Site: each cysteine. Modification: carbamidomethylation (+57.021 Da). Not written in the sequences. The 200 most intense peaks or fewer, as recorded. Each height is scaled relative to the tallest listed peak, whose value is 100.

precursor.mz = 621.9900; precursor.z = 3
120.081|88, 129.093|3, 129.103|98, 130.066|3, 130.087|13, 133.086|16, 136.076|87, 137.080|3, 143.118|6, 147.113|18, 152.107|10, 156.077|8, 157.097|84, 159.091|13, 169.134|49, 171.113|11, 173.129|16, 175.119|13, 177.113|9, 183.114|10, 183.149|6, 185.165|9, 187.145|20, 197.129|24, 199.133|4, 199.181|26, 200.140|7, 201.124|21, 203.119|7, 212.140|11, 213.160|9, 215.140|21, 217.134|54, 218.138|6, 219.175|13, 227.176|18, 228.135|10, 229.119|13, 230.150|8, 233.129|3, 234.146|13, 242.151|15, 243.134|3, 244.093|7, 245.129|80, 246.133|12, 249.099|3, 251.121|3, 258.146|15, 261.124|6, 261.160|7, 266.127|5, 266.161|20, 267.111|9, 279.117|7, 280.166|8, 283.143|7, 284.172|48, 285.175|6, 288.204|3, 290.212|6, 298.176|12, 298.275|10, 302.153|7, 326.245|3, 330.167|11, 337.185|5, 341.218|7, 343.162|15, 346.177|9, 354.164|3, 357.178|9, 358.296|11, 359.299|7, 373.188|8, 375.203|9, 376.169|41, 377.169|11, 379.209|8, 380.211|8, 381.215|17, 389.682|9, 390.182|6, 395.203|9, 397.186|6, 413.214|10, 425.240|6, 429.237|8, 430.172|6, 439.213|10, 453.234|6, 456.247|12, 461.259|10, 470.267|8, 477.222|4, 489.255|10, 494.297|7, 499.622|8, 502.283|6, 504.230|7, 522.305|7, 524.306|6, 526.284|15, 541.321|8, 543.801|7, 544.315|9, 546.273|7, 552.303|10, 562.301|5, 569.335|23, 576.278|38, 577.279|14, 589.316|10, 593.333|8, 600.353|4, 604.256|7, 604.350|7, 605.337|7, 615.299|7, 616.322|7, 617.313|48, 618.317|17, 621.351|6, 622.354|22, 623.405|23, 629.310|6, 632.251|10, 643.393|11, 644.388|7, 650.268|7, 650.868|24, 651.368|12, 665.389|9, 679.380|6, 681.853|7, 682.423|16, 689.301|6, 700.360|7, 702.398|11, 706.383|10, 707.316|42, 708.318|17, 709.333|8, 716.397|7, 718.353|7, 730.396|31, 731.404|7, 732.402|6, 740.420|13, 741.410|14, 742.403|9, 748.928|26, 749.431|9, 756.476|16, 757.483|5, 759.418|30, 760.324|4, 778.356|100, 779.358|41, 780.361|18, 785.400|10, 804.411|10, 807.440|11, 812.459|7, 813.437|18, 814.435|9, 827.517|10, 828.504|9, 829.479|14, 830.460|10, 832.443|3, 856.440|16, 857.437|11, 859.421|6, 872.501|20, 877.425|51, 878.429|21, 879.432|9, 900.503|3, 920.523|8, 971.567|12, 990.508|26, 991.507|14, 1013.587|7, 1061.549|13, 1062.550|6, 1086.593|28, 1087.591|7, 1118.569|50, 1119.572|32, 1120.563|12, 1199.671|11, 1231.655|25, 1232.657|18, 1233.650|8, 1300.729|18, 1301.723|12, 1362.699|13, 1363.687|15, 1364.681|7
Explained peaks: 147.113 (y1 +K), 284.172 (y2 +H), 413.214 (y3 +E), 576.278 (y4 +Y), 707.316 (y5 +M), 354.164 (y5²⁺), 778.356 (y6 +A), 389.682 (y6²⁺), 877.425 (y7 +V), 439.213 (y7²⁺), 990.508 (y8 +L), 1061.549 (y9 +A), 1118.569 (y10 +G), 1231.655 (y11 +L), 1362.699 (y12 +M), 681.853 (y12²⁺), 157.097 (b1 +(+43.01)-L), 258.146 (b2 +T), 1086.593 (b10), 859.421 (b15²⁺), 130.087 (y1-NH3), 266.161 (y2-H2O), 395.203 (y3-H2O), 689.301 (y5-H2O), 337.185 (b3-H2O), 615.299 (b5-H2O), 785.400 (b7-H2O), 856.440 (b8-H2O), 129.103 (a1), 230.150 (a2), 143.118 (LG-CO internal), 171.113 (LG internal), 185.165 (LV-CO internal), 213.160 (LV internal), 217.134 (PF-CO internal), 242.151 (LGA internal), 245.129 (PF internal), 249.099 (EH-H2O internal), 251.121 (FM-CO internal), 267.111 (EH internal), 279.117 (FM internal), 302.153 (MLG internal), 341.218 (GALV internal), 346.177 (TPF internal), 373.188 (MLGA internal), 376.169 (PFM internal), 430.172 (YEH internal), 489.255 (PFML internal), 546.273 (PFMLG internal), 617.313 (PFMLGA internal), 120.081 (immonium F), 136.076 (immonium Y), 137.080 (immonium Y iso1), 218.138 (PF-CO internal iso1), 246.133 (PF internal iso1), 285.175 (y2 iso1), 377.169 (PFM internal iso1), 390.182 (y6²⁺ iso1), 577.279 (y4 iso1), 618.317 (PFMLGA internal iso1), 708.318 (y5 iso1), 779.358 (y6 iso1), 780.361 (y6 iso2), 857.437 (b8-H2O iso1), 878.429 (y7 iso1), 879.432 (y7 iso2), 991.507 (y8 iso1), 1062.550 (y9 iso1), 1087.591 (b10 iso1), 1119.572 (y10 iso1), 1232.657 (y11 iso1), 1233.650 (y11 iso2)
Candidate: (+43.01)-LTPFMLGALVAMYEHK
Reliability: near certain, 99%
Modifications: carbamylation on the N-terminus
Formula: C86H134N20O22S2
Mass error: +3.1 ppm
Intensity explained: 54%
Bond coverage: 14 of 15
Precursor neutral mass: 1862.948 Da
Residues whose order the peaks leave open: P3-F4

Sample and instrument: Taxon: Homo sapiens. The sample: run type: fraction series; strain: HEK293; material: cells; dose: 250 µg peptide; fraction: 04. Protein digestion was performed with trypsin. Ion dissociation was performed by HCD.